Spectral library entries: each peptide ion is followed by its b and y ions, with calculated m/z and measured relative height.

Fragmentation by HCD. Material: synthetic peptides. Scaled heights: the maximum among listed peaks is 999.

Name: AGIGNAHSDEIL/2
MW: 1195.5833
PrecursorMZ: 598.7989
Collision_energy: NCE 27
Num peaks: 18
129.066 10 b2
132.102 250 y1
242.150 40 b3
245.186 130 y2
299.171 20 b4
412.188 20 b9++
476.710 350 b10++
533.252 190 b11++
534.770 30 y10++
563.280 30 y11++
621.310 30 b7
713.346 20 y6
823.369 40 b9
898.427 40 y8
952.412 999 b10
955.448 160 y9
1065.496 380 b11
1068.532 20 y10

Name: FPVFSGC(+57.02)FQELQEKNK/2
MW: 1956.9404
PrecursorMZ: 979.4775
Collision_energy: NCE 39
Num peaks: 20
147.113 70 y1
245.128 999 b2
261.156 380 y2
344.197 380 b3
389.251 200 y3
491.265 130 b4
518.293 150 y4
578.297 20 b5
646.352 140 y5
759.436 140 y6
795.349 50 b7
888.479 60 y7
942.418 10 b8
1016.537 30 y8
1163.605 40 y9
1199.519 20 b10
1323.636 30 y10
1380.658 40 y11
1467.690 50 y12
1614.758 30 y13

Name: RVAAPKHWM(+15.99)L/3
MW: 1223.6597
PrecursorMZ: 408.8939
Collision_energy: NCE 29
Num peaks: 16
132.102 250 y1
164.111 20 b3++
256.177 90 b2
279.137 120 y2
327.214 669 b3
380.732 829 b7++
398.251 999 b4
414.215 100 y6++
473.772 659 b8++
495.304 40 b5
547.290 180 b9++
602.276 50 y4
623.399 300 b6
730.370 30 y5
760.458 60 b7
827.423 50 y6

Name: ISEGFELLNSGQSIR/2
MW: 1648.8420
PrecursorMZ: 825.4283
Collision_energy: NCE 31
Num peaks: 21
175.119 150 y1
201.123 140 b2
288.203 50 y2
330.166 20 b3
375.235 140 y3
387.187 60 b4
503.294 60 y4
534.256 40 b5
560.315 270 y5
647.347 410 y6
663.298 120 b6
761.390 999 y7
776.383 70 b7
874.474 879 y8
889.467 10 b8
987.558 619 y9
1116.601 529 y10
1263.669 130 y11
1320.691 250 y12
1449.733 80 y13
1536.765 60 y14

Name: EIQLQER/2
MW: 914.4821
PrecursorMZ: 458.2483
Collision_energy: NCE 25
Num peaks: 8
175.119 176 y1
243.134 411 b2
304.162 118 y2
337.185 118 y5++
371.193 176 b3
432.220 235 y3
545.304 294 y4
673.363 999 y5

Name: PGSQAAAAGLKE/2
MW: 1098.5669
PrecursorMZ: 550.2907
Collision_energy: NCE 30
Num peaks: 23
148.060 130 y1
155.081 460 b2
242.114 340 b3
276.155 999 y2
370.172 460 b4
389.239 90 y3
441.209 340 b5
446.261 310 y4
473.254 20 y10++
476.764 50 b11++
512.246 280 b6
517.298 330 y5
583.283 280 b7
588.335 320 y6
654.321 200 b8
659.372 460 y7
711.342 380 b9
730.409 500 y8
824.426 460 b10
858.468 130 y9
945.500 300 y10
952.521 20 b11
1002.521 559 y11

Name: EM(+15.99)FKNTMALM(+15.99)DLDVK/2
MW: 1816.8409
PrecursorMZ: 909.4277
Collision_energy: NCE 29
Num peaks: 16
147.113 538 y1
246.181 999 y2
277.085 384 b2
361.208 384 y3
474.292 230 y4
589.319 154 y5
697.855 154 y12++
736.355 154 y6
771.389 154 y13++
844.906 154 y14++
920.476 307 y8
969.417 154 b8
1051.516 230 y9
1082.501 230 b9
1266.607 538 y11
1572.674 230 b13

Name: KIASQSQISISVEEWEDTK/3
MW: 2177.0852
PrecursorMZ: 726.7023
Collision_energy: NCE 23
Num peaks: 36
147.113 83 y1
242.186 28 b2
248.160 139 y2
313.223 55 b3
363.187 194 y3
372.206 55 b7++
428.748 83 b8++
468.701 28 y7++
472.264 250 b9++
492.230 166 y4
518.235 83 y8++
528.314 55 b5
528.806 55 b10++
561.751 111 y9++
572.322 250 b11++
618.293 83 y10++
621.856 28 b12++
678.309 333 y5
686.378 111 b13++
718.351 250 y12++
743.405 278 b7
750.899 83 b14++
807.352 416 y6
843.938 139 b15++
856.489 278 b8
908.460 111 b16++
936.395 999 y7
943.521 278 b9
965.973 28 b17++
1035.463 361 y8
1056.605 250 b10
1122.495 833 y9
1143.637 83 b11
1235.579 139 y10
1242.705 28 b12
1322.611 166 y11

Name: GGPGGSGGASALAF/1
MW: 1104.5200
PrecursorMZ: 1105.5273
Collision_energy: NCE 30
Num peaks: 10
212.103 319 b3
326.146 278 b5
413.178 999 b6
527.221 347 b8
598.258 583 b9
685.290 347 b10
756.327 430 b11
869.411 513 b12
940.448 486 b13
991.484 569 y12

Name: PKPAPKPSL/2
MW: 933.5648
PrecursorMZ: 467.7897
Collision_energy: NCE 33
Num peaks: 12
219.134 20 y2
226.155 999 b2
316.187 320 y3
355.216 90 y7++
394.245 140 b4
419.263 50 y8++
444.282 40 y4
491.298 20 b5
541.334 430 y5
612.372 90 y6
709.424 719 y7
837.519 20 y8

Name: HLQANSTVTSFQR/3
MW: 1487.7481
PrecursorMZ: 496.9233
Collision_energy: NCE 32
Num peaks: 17
175.119 80 y1
251.150 120 b2
282.648 40 b5++
303.178 60 y2
326.164 40 b6++
379.209 100 b3
450.246 270 y3
520.262 20 y9++
537.278 350 y4
564.289 190 b5
638.326 999 y5
651.321 80 b6
737.394 330 y6
752.369 90 b7
838.442 50 y7
851.437 30 b8
925.474 20 y8

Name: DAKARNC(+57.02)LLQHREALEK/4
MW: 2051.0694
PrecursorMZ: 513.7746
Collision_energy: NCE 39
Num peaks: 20
147.113 999 y1
187.071 170 b2
276.155 180 y2
441.743 80 y7++
465.235 90 b8++
488.593 60 b12+++
505.773 110 y8++
531.607 240 b13+++
555.286 370 b14+++
562.315 130 y9++
579.977 719 y14+++
589.319 80 y5
622.676 410 y15+++
646.355 120 y16+++
654.336 70 b11++
732.386 200 b12++
796.907 370 b13++
832.426 290 b14++
869.462 110 y14++
882.479 160 y7